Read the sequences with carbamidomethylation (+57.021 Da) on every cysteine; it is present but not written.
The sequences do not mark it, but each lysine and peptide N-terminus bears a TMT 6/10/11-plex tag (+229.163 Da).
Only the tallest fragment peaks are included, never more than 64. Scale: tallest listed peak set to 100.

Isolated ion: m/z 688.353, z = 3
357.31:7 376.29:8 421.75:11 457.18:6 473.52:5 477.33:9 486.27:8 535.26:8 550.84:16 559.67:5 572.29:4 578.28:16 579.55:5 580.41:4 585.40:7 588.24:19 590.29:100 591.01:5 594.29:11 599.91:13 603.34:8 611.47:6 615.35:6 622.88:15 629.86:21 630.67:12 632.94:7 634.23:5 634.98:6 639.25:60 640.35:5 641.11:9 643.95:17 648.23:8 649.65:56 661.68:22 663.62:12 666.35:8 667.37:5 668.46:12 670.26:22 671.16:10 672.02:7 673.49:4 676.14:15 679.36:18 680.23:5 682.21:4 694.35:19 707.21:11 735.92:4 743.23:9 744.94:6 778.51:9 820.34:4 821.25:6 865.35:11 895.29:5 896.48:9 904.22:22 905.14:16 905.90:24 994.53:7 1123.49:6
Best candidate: GKS(+79.97)EEESAETTK
Confidence: firm, 99%
Modifications: phosphorylation on S3; Elemental formula: C75[13C]12H147N17[15N]3O34P; Cleavages seen: 8 of 11; Taxon: Homo sapiens; Order taken from the database: G1-E4
Ion assignments:
m/z 376.29: y1
m/z 477.33: y2
m/z 578.28: y3
m/z 707.21: y4
m/z 778.51: y5
m/z 865.35: y6
m/z 994.53: y7
m/z 1123.49: y8
m/z 535.26: b5^2
m/z 599.91: b6^2
m/z 743.23: b9^2
m/z 357.31: b3-98^2
m/z 421.75: b4-98^2
m/z 486.27: b5-98^2
m/z 550.84: b6-98^2
m/z 594.29: b7-98^2
m/z 629.86: b8-98^2
m/z 694.35: b9-98^2
m/z 744.94: b10-98^2

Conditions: The sample was obtained from Homo sapiens. The study examines how short (3 h) amino acid withdrawal remodels the phosphoproteome of cytosolic and nuclear fractions of HEK293T cells. Fractionated samples from fed and starved cells were combined by TMT labelling, enriched for phosphopeptides and split into high-pH fractions. Sample details: strain: HEK293T; material: cells; extract: phosphopeptide enrichment (Fe-NTA); fraction: 4. enzyme=trypsin. For these measurements the instrument was Orbitrap Fusion Lumos and fragmentation was done by CID. Fragment tolerance: 0.5 m/z.